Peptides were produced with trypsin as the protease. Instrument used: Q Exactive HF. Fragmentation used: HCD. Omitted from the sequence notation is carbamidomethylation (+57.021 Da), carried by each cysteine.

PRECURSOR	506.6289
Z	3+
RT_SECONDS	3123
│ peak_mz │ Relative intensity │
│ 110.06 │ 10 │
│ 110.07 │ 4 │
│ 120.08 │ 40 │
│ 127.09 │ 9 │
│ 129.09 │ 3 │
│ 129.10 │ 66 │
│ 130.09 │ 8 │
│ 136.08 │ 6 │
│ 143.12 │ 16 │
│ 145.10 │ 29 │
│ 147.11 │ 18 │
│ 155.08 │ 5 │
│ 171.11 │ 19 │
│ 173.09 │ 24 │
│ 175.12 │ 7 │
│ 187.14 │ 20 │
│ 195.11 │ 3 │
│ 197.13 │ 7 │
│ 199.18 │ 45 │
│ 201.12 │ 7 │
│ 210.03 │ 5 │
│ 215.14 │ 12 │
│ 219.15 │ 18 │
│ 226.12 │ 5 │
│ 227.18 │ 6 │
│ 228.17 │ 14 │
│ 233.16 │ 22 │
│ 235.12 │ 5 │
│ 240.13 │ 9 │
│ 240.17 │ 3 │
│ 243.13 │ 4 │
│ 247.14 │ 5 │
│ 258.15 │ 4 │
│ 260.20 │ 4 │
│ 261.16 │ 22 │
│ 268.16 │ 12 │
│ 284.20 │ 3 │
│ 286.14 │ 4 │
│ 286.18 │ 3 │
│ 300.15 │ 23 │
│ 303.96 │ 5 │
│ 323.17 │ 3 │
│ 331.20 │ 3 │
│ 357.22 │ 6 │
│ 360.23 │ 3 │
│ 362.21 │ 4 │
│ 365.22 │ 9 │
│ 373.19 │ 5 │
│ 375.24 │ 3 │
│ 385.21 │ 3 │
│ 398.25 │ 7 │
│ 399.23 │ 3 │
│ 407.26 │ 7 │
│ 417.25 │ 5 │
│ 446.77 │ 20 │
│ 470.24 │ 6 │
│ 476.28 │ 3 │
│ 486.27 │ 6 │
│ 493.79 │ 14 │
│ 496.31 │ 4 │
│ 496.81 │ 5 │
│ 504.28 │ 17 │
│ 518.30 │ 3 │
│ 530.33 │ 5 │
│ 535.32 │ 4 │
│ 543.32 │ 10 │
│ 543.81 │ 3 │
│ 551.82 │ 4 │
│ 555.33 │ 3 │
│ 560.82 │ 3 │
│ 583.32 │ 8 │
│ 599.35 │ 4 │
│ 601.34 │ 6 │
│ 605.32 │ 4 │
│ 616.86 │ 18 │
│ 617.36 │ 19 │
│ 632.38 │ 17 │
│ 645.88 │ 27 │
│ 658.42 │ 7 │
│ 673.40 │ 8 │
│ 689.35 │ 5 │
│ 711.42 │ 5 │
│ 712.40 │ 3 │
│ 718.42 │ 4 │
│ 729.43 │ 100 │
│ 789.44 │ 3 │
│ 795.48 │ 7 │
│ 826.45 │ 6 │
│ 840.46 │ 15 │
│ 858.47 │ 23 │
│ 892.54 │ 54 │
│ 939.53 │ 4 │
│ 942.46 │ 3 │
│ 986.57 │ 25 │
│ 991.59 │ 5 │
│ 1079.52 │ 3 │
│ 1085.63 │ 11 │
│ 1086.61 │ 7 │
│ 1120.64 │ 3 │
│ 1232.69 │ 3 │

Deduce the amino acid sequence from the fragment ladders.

Precursor record: m/z 506.6289 | charge 3+ | neutral mass 1516.865 Da.

Starting from water plus a proton (19.018), the y series reads from the C-terminus:
y1 147.11: +128.09 = K
y2 260.20: +113.09 = L/I
y3 407.26: +147.06 = F
y4 535.32: +128.06 = Q
y5 632.38: +97.06 = P
y6 729.43: +97.05 = P
y7 858.47: +129.04 = E
y8 986.57: +128.10 = K
y9 1085.63: +99.06 = V
y10 1232.69: +147.06 = F
Last y ion to whole peptide (MH+): 285.18 = an open gap

Here is the b series, read from the N-terminus and starting from a proton (1.007):
b2 173.09: +172.08 = a gap, perhaps A + T
b3 286.18: +113.09 = L/I
b 789.44: +503.26 = an open gap

These singly charged ions give only part of the sequence: [gap 172.08]LFVKEPPQFLK. Leu and Ile weigh the same, so both are written L.

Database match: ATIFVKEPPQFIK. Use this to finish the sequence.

Gap 172.08 -> AT (172.085)
Its calculated mass is 1516.865 Da, and the precursor gives 1516.865.

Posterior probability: 0.99
Peak annotations:
mz,ion
120.08,imm(F)
129.10,y1-H2O
130.09,y1-NH3
145.10,a2
147.11,y1
155.08,b2-H2O
173.09,b2
260.20,y2
268.16,y4++
286.18,b3
323.17,int PPQ
357.22,int VKE
360.23,int IFV
362.21,int TIF
365.22,y6++
373.19,int PQF
375.24,int FVK
407.26,y3
470.24,int PPQF
486.27,int PQFI
493.79,y8++
504.28,int FVKE
518.30,y4-NH3
535.32,y4
543.32,y9++
583.32,int PPQFI
616.86,y10++
617.36,y10++ 13C
632.38,y5
673.40,y11++
712.40,y6-NH3
729.43,y6
789.44,b7
840.46,y7-H2O
858.47,y7
986.57,y8
1085.63,y9
1232.69,y10